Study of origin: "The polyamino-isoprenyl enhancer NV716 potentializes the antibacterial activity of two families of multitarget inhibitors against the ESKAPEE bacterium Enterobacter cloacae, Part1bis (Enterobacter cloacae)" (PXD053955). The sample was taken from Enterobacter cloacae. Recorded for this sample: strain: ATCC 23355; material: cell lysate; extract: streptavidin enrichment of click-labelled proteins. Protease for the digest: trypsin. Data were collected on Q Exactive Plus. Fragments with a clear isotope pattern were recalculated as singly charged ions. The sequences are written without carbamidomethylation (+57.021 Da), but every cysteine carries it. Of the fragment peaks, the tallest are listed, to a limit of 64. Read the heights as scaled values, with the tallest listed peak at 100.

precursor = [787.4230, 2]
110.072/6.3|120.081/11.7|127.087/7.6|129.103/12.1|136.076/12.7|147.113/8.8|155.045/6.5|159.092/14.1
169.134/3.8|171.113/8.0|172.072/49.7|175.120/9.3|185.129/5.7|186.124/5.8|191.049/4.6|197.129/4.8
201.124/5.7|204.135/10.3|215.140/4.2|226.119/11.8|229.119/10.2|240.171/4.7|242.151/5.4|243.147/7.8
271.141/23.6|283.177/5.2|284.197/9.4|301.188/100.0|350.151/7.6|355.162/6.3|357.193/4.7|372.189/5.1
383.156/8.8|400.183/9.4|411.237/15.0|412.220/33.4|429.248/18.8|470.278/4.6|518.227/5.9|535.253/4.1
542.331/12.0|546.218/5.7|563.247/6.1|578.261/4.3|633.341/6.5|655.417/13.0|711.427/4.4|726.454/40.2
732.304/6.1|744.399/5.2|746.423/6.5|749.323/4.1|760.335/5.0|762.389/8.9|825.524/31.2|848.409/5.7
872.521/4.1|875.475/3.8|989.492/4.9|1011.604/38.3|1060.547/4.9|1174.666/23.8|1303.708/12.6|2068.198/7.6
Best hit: GNVEYWVALIQPGK
ID confidence: 0.99
PTMs: none; Elemental formula: C74H112N18O20; Theoretical neutral mass: 1572.8300 Da; Explained intensity: 82%; Bond coverage: 12 of 13; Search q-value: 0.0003; Neutral mass: 1572.831 Da
Peak labels: [(129.103, "y1-H2O"), (136.076, "imm(Y)"), (147.113, "y1"), (155.045, "b2-NH3"), (159.092, "imm(W)"), (171.113, "int(VA)"), (172.072, "b2"), (185.129, "int(AL)"), (186.124, "y2-H2O"), (201.124, "int(VE-CO)"), (204.135, "y2"), (226.119, "int(QP)"), (229.119, "int(VE)"), (242.151, "int(IQ)"), (243.147, "a3"), (271.141, "b3"), (283.177, "y3-H2O"), (284.197, "int(VAL)"), (301.188, "y3"), (350.151, "int(YW)"), (357.193, "int(WVA)"), (372.189, "a4"), (383.156, "b4-NH3"), (400.183, "b4"), (411.237, "y4-H2O"), (412.220, "y4-NH3"), (429.248, "y4"), (470.278, "int(WVAL)"), (535.253, "a5"), (542.331, "y5"), (546.218, "b5-NH3"), (563.247, "b5"), (578.261, "int(VEYW)"), (655.417, "y6"), (726.454, "y7"), (732.304, "b6-NH3"), (749.323, "b6"), (825.524, "y8"), (1011.604, "y9"), (1174.666, "y10"), (1303.708, "y11")]